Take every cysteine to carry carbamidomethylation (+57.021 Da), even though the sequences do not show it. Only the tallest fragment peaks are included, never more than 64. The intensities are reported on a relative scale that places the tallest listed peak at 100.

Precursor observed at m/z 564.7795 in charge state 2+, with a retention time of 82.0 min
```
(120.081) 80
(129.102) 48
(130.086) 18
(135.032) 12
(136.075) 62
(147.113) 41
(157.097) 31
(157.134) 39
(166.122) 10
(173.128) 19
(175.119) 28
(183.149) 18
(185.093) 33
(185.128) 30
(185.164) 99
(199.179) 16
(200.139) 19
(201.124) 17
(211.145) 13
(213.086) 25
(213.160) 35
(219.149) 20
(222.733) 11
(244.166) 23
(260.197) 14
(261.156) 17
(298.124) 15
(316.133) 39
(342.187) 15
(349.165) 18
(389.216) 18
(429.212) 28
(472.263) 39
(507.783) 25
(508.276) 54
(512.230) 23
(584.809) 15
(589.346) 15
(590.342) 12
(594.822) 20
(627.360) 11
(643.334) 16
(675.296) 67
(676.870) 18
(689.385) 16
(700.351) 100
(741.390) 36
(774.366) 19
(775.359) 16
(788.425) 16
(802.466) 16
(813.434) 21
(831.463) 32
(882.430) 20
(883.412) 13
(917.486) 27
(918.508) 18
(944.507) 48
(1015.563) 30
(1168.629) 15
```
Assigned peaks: y1-H2O (129.102), y1-NH3 (130.086), y1 (147.113), a2 (157.097), b2 (185.093), y2 (244.166), b3-H2O (298.124), b3 (316.133), internal PML (342.187), b4 (429.212), y4 (472.263), y6 (700.351), y7 (813.434)
Peptide call: SPMLPMPMPK
Conf.: 0.99
Runners-up: none found
Mods: none | Molecular formula: C50H85N11O12S3 | Calculated monoisotopic mass: 1127.5541 Da | Mass error: -8.6 ppm | Explained intensity: 27% | Backbone bonds with an ion: 6 of 9 | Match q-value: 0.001 | Stretches of unproven order: S1-P2, P5-M6, P7-M8

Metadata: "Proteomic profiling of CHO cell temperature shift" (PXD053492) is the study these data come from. Sampled organism(s): Cricetulus griseus. Proteins were digested with trypsin. Acquired on Orbitrap Eclipse with HCD.